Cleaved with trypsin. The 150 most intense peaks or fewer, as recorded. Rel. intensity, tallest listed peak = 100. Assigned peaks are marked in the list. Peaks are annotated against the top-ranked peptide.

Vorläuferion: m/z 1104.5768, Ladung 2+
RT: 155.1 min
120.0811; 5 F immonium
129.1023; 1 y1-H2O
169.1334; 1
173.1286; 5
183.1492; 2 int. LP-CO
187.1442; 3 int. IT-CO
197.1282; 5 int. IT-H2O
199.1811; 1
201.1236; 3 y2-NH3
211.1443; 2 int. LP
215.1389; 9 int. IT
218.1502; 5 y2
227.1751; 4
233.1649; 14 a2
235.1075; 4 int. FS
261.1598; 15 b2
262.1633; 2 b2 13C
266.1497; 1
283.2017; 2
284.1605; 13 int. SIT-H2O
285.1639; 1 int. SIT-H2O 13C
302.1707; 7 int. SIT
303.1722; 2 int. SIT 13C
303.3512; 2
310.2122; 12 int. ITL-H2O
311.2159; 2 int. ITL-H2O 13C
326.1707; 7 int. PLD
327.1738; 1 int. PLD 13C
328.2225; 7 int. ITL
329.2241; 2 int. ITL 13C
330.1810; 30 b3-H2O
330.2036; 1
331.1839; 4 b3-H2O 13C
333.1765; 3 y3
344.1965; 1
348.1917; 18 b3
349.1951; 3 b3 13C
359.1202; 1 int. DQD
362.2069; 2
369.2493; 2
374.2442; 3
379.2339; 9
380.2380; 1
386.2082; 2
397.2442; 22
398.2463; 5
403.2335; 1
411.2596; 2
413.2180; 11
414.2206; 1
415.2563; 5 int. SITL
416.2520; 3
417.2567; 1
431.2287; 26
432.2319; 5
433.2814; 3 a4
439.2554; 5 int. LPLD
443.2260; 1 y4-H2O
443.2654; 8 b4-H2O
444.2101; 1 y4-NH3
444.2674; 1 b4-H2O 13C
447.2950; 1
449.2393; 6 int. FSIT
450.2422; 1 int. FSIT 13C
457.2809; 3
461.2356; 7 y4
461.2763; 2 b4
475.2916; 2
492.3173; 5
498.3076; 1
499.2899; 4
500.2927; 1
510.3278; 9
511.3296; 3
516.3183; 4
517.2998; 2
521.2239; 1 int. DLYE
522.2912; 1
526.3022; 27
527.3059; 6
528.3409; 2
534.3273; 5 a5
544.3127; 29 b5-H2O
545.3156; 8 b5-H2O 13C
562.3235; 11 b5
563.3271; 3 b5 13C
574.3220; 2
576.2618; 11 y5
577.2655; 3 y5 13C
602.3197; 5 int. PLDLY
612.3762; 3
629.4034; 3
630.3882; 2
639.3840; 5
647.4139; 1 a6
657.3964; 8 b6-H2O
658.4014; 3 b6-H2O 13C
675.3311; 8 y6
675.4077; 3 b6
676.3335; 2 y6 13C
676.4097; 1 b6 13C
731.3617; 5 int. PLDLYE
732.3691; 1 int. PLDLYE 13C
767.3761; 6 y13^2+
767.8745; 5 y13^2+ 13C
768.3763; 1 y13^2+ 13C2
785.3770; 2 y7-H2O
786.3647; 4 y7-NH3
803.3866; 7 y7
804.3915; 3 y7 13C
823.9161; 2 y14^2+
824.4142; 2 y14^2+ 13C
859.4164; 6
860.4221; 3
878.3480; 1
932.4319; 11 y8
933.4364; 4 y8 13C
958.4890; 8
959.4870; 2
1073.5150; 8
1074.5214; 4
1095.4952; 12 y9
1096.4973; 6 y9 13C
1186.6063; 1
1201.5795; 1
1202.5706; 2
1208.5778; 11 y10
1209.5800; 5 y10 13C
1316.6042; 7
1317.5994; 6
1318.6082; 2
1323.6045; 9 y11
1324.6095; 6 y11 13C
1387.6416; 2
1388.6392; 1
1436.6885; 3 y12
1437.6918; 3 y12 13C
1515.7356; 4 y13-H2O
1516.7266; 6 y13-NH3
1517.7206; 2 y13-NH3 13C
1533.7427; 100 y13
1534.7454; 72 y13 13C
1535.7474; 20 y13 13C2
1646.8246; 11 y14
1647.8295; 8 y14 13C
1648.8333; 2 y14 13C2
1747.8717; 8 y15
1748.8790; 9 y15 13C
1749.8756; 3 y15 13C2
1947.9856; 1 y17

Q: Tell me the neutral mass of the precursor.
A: From (m/z − 1.00728) × 2 we get 2207.139 Da.

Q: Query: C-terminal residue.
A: Lysine (K)

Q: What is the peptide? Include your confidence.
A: IFSITLPLDLYEQVDQDAK
P(correct): 0.99
Competing matches: none in contention